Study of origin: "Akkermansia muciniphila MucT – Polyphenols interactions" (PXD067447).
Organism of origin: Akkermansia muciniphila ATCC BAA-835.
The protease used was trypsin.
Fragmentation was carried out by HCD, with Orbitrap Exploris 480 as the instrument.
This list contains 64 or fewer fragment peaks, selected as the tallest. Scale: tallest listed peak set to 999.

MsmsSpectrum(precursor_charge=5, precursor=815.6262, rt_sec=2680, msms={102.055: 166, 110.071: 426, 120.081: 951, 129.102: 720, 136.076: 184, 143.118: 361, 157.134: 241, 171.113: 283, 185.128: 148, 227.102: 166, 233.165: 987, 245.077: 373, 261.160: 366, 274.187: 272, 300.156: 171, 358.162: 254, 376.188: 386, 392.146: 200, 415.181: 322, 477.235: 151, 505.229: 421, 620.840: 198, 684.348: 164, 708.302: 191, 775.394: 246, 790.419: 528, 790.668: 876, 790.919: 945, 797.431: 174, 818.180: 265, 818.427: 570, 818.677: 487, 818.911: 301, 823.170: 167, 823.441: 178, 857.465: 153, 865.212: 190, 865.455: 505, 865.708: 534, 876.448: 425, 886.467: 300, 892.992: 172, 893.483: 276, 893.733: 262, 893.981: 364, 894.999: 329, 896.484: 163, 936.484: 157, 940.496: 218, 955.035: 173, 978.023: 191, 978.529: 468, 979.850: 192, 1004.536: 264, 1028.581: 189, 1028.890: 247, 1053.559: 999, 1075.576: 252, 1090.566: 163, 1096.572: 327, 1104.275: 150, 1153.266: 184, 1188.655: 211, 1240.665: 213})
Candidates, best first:
1. RIQNGDIVSLDVGAIVDGWHGDNAMTVPVGMVDPEKLR (confidence 60%)
Labelled peaks:
ion	m/z
imm E	102.055
imm H	110.071
y11^2	620.840
b6	684.348
b7	797.431
b8	896.484
y17^2	936.484
y11	1240.665